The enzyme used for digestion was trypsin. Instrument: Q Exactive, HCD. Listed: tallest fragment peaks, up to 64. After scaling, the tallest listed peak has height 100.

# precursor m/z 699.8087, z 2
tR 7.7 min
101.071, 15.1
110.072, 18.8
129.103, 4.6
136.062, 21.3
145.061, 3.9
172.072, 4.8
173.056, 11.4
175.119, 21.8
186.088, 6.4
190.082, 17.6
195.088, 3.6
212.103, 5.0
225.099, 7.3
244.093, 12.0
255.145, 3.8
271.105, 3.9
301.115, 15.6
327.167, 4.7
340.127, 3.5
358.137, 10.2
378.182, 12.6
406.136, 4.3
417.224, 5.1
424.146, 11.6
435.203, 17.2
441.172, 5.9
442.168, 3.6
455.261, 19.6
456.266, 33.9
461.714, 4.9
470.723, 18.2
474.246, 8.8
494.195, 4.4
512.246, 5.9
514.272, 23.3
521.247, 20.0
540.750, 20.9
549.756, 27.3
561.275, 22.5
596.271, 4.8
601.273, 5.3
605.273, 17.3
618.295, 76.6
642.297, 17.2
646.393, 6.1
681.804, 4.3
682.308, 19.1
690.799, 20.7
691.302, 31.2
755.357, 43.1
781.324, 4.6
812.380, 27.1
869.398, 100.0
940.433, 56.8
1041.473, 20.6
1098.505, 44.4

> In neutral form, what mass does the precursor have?
1397.603 Da, i.e. (m/z − 1.00728) × 2.

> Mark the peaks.
ion	m/z
immonium Q	101.071
immonium H	110.072
a2	145.061
int GGG	172.072
b2	173.056
y1	175.119
int GQ	186.088
int GH	195.088
b3	301.115
b4-H2O	340.127
b4	358.137
y8 2+	378.182
y4	417.224
y10 2+	435.203
b5-H2O	441.172
y11-H2O 2+	461.714
y11 2+	470.723
y5	474.246
y12-H2O 2+	512.246
y12 2+	521.247
y13-H2O 2+	540.750
y13 2+	549.756
y6	561.275
y7-NH3	601.273
y14-NH3 2+	605.273
y7	618.295
y15 2+	642.297
precursor-H2O 2+	690.799
precursor-NH3 2+	691.302
y8	755.357
b9	781.324
y9	812.380
y10	869.398
y11	940.433
y12	1041.473
y13	1098.505

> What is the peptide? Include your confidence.
DGQGTAGGHGSGGGQR
How sure: 0.99

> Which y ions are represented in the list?
y1, y4, y5, y6, y7, y8, y9, y10, y11, y12, y13 and y15.